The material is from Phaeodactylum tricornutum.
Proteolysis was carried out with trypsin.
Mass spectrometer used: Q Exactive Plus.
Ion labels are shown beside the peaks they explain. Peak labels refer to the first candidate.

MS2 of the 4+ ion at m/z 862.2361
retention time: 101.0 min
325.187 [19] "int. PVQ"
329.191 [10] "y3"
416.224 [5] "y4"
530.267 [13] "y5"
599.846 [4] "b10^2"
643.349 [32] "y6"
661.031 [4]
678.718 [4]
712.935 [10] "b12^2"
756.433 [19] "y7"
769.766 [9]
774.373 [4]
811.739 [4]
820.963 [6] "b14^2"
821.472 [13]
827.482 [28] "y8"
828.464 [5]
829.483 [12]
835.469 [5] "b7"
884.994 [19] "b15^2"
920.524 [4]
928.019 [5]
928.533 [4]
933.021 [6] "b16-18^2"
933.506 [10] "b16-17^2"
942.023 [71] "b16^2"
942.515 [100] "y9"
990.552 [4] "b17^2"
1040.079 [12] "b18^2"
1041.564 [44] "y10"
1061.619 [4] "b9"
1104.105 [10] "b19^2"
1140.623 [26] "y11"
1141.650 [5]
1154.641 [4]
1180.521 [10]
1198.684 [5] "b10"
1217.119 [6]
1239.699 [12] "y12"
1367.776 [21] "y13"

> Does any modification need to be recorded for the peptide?
Nope.

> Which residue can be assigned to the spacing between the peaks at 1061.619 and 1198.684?
The step is 137.065; histidine (H) has residue mass 137.059 and matches it.

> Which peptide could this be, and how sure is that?
1. IIQHTLEIIHLLTDQNPVQVVVDAIINSGPR (0.99)

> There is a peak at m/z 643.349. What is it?
m/z: 643.349 | Ion: y6 | Description: the last 6 residues (INSGPR), charge 1+

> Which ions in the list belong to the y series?
y3, y4, y5, y6, y7, y8, y9, y10, y11, y12 and y13.

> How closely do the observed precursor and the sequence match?
Calculated m/z 862.2346 implies an error of +1.7 ppm.

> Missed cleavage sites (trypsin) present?
No, none.